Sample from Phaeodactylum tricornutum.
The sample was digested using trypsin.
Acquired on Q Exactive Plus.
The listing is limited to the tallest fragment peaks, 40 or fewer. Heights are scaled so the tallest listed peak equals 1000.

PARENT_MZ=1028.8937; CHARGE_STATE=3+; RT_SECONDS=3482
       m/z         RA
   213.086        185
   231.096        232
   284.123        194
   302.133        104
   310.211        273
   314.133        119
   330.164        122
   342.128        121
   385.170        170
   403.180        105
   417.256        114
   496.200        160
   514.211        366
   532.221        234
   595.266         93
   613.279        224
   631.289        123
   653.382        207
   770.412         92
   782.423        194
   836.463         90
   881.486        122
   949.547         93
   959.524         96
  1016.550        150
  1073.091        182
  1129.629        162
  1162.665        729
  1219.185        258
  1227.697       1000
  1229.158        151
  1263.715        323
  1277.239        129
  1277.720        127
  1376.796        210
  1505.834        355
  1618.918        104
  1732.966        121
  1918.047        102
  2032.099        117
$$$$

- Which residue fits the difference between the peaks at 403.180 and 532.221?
  That is a gap of 129.041, so it matches glutamate (E) (residue mass 129.043).

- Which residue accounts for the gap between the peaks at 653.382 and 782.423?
  Spacing 129.041 -> glutamate (E), residue mass 129.043.

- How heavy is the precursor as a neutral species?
  With 1.00728 as the proton mass, (m/z − 1.00728) × 3 = 3083.659 Da.

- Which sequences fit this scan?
  1. ATETEVPVIINGQNIELTPALVEHVNKR (99%)

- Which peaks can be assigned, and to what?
  417.256 y(3) | 653.382 y(5) | 782.423 y(6) | 881.486 y(7) | 1162.665 y(10) | 1263.715 y(11) | 1376.796 y(12) | 1505.834 y(13) | 1618.918 y(14) | 1732.966 y(15) | 1918.047 y(17) | 959.524 y(17)++ | 2032.099 y(18) | 1016.550 y(18)++ | 1073.091 y(19)++ | 1129.629 y(20)++ | 1227.697 y(22)++ | 1277.239 y(23)++ | 302.133 b(3) | 403.180 b(4) | 532.221 b(5) | 631.289 b(6) | 1219.185 y(22)-NH3++ | 284.123 b(3)-H2O | 385.170 b(4)-H2O | 514.211 b(5)-H2O | 613.279 b(6)-H2O | 213.086 internal TE-H2O | 231.096 internal TE | 310.211 internal PVI | 330.164 internal TEV

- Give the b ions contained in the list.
  b3, b4, b5 and b6.